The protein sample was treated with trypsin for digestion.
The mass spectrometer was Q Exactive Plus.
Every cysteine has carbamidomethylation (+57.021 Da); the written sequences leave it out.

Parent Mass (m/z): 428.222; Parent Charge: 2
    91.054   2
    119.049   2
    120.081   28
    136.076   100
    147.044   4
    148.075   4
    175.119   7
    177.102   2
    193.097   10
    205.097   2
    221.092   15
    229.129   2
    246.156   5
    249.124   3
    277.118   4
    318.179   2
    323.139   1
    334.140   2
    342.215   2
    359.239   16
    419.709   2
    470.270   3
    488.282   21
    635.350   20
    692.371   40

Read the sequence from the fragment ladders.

The precursor sits at m/z 428.222 with charge 2+, so the neutral mass is 854.429 Da.

y ladder, starting at 19.018 for water plus a proton, read from the C-terminus:
y1 175.119: +156.101 = R
y2 246.156: +71.037 = A
y3 359.239: +113.083 = L/I
y4 488.282: +129.043 = E
y5 635.350: +147.068 = F
y6 692.371: +57.021 = G
Spacing between the final y ion and MH+: 163.07 = Y

The peptide assignment is YGFELAR, for which the calculated mass is 854.429 Da. The ladders do not distinguish L from I.

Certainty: almost certain
Explained peaks:
mz,ion
120.081,imm. F
136.076,imm. Y
175.119,y1
177.102,internal GF-CO
193.097,a2
205.097,internal GF
221.092,b2
229.129,y2-NH3
246.156,y2
249.124,internal FE-CO
277.118,internal FE
318.179,y5 2+
334.140,internal GFE
342.215,y3-NH3
359.239,y3
419.709,parent-NH3 2+
470.270,y4-H2O
488.282,y4
635.350,y5
692.371,y6